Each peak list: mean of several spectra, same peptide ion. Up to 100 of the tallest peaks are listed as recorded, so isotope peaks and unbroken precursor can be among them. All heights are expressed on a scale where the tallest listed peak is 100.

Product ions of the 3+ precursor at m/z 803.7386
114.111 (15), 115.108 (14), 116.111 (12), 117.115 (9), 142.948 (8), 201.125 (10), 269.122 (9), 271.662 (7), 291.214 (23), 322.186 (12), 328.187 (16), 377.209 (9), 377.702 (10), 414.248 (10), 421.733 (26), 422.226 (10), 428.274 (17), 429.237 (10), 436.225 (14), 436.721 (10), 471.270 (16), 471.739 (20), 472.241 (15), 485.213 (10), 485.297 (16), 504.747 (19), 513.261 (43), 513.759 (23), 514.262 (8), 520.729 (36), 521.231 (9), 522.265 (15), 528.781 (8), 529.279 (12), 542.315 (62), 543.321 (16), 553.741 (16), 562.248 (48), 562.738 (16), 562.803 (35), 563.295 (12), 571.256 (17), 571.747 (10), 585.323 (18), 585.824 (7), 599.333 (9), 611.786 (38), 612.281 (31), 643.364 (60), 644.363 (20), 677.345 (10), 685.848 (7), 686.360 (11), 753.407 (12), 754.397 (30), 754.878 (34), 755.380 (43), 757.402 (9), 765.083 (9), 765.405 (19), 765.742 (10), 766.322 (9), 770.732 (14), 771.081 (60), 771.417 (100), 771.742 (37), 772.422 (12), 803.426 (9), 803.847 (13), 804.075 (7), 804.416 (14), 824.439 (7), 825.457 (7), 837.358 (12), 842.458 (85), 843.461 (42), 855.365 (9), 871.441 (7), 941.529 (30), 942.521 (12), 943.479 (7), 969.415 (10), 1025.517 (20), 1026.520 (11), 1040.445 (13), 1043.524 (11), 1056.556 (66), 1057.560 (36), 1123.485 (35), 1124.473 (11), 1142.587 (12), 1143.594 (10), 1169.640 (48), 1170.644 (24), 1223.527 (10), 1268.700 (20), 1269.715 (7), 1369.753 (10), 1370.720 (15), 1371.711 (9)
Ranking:
#1 [iTRAQ4plex]-SLS[Phospho]QGSANATVLDVAQTGGHK[iTRAQ4plex], probability 0.75
#2 [iTRAQ4plex]-S[Phospho]LSQGSANATVLDVAQTGGHK[iTRAQ4plex], probability 0.25
The peaks do not settle the modification site.
Source protein: Rap guanine nucleotide exchange factor 2 (Rapgef2, Q8CHG7) | Taxon: Mus musculus
Marked peaks (top candidate): 291.214 is y1; 428.274 is y2; 485.297 is y3; 542.315 is y4; 271.662 is y4++; 643.364 is y5; 322.186 is y5++; 771.417 is y6; 842.458 is y7; 421.733 is y7++; 941.529 is y8; 471.270 is y8++; 1056.556 is y9; 528.781 is y9++; 1169.640 is y10; 585.323 is y10++; 1268.700 is y11; 1369.753 is y12; 855.365 is b7; 969.415 is b8; 1040.445 is b9; 753.407 is y6-H2O; 754.397 is y6-NH3; 377.209 is y6-H2O++; 377.702 is y6-NH3++; 824.439 is y7-H2O; 414.248 is b3-H3PO4; 599.333 is b5-H3PO4; 686.360 is b6-H3PO4; 766.322 is b6-H2O; 757.402 is b7-H3PO4; 837.358 is b7-H2O; 871.441 is b8-H3PO4; 1043.524 is b10-H3PO4; 1123.485 is b10-H2O; 1124.473 is b10-NH3; 1142.587 is b11-H3PO4; 1223.527 is b11-NH3; 1370.720 is b13-H3PO4; 771.081 is precursor-H3PO4+++; 201.125 is int TV; 328.187 is int VLD; 429.237 is int TVLD; 114.111 is reporter ion; 115.108 is reporter ion; 116.111 is reporter ion; 117.115 is reporter ion; 543.321 is y4 M+1; 585.824 is y10++ M+1; 644.363 is y5 M+1; 772.422 is y6 M+1; 843.461 is y7 M+1; 942.521 is y8 M+1; 1057.560 is y9 M+1; 1143.594 is b11-H3PO4 M+1; 1170.644 is y10 M+1; 1269.715 is y11 M+1; 1371.711 is b13-H3PO4 M+1

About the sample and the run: Derived from Mus musculus. Tandem mass spectra were obtained by HCD.